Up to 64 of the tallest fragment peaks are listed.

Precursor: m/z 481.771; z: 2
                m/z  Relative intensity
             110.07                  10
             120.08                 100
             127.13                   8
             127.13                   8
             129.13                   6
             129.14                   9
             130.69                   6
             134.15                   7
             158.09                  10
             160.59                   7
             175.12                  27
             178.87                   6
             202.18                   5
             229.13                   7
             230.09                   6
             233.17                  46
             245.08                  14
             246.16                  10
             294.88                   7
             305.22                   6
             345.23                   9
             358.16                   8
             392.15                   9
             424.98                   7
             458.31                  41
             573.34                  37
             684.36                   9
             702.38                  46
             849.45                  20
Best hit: LFEDIVAR
Certainty: near certain
Alternative assignments: none
Theoretical neutral mass: 961.5233 Da; Intensity explained: 80%; Precursor neutral mass: 961.527 Da; Order not fixed by the main ion series: none
Peak annotations: 120.08 is F immonium; 158.09 is y1-NH3; 175.12 is y1; 229.13 is y2-NH3; 233.17 is a2; 245.08 is internal-ED; 246.16 is y2; 345.23 is y3; 358.16 is internal-EDI; 392.15 is internal-FED; 458.31 is y4; 573.34 is y5; 684.36 is y6-H2O; 702.38 is y6; 849.45 is y7

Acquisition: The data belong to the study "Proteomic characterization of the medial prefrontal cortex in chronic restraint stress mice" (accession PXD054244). The material is from Mus musculus. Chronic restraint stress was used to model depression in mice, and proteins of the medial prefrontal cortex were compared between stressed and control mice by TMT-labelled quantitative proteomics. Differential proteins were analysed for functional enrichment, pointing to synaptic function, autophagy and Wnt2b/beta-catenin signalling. Sample details: material: medial prefrontal cortex. Proteolysis was carried out with trypsin. Data were collected on Orbitrap Fusion Lumos.